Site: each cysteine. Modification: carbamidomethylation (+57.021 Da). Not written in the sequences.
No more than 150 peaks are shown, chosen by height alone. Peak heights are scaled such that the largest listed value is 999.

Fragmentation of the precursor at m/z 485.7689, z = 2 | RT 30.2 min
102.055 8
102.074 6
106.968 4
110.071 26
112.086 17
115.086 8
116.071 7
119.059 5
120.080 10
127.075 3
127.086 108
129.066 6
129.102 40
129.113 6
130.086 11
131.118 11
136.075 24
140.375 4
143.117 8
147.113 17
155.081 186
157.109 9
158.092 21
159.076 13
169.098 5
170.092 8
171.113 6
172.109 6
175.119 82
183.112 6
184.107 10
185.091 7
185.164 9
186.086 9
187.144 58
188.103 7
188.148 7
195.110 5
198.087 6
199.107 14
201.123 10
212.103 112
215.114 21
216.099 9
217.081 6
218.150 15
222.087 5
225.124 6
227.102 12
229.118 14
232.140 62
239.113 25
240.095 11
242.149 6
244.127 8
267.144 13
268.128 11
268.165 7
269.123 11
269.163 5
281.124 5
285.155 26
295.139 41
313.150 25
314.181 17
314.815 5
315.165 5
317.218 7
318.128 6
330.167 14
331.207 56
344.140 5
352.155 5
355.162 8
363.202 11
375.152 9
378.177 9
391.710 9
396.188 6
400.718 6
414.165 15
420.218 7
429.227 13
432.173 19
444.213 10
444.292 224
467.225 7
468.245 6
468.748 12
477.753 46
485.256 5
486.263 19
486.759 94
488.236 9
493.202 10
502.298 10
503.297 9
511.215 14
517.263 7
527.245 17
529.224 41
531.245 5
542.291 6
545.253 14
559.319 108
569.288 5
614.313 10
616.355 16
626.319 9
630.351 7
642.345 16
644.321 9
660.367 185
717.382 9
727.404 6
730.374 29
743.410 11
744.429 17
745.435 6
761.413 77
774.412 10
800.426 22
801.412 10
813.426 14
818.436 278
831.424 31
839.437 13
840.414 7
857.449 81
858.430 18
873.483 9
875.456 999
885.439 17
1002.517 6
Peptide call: PEQLTAVGR
How sure: 0.55
Other candidates: nothing close
Precursor neutral mass: 969.523 Da
Labelled peaks:
y(1) 175.119
y(2) 232.140
y(3) 331.207
y(7) 744.429
y(8) 873.483
b(2) 227.102
b(3) 355.162
b(4) 468.245
b(5) 569.288
y(1)-H2O 157.109
y(1)-NH3 158.092
y(2)-NH3 215.114
y(3)-NH3 314.181
y(7)-NH3 727.404
a(2) 199.107
imm(E) 102.055
imm(R-NH3) 112.086
imm(R) 129.113
y(7) M+1 745.435

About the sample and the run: Species: Cupriavidus metallidurans CH34. Protease used: trypsin. Fragmentation was carried out by HCD, with Orbitrap Exploris 480 as the instrument.